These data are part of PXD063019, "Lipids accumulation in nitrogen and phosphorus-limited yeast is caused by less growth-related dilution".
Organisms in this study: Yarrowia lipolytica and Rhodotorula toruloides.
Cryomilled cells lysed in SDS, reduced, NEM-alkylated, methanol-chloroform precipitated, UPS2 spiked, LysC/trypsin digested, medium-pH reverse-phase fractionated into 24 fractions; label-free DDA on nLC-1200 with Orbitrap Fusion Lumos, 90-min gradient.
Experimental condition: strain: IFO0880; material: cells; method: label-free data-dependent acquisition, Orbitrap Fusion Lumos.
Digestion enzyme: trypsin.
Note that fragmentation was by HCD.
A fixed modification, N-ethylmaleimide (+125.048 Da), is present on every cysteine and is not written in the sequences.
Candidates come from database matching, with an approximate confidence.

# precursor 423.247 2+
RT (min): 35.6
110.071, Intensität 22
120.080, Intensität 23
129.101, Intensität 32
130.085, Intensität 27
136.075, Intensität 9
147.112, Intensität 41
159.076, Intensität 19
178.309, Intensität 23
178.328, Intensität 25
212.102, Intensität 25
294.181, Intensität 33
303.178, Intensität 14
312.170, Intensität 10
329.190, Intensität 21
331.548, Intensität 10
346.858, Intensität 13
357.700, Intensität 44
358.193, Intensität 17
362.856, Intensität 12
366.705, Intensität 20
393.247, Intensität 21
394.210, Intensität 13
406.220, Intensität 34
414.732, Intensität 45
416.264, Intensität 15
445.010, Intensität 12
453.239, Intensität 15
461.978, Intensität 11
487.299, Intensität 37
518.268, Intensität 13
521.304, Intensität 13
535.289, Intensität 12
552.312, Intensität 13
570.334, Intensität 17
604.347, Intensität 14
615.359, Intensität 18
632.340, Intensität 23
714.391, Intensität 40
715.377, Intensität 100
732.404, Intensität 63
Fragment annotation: 147.112 y1, 294.181 y2, 393.247 y3, 521.304 y4, 604.347 y5, 732.404 y6, 366.705 y6²⁺, 453.239 b4, 552.312 b5, 129.101 y1-H2O, 130.085 y1-NH3, 714.391 y6-H2O, 715.377 y6-NH3, 357.700 y6-H2O²⁺, 358.193 y6-NH3²⁺, 535.289 b5-NH3, 414.732 precursor-NH3²⁺, 212.102 internal QT[Dehydrated], 120.080 F immonium
Peptide call: LQT[Dehydrated]QVFK
Conf.: strong
Mods: dehydration on T3 | Explained intensity: 62% | Cleavages seen: 6 of 6 | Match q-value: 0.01 | Observed mass: 844.479 Da | Order not fixed by the main ion series: none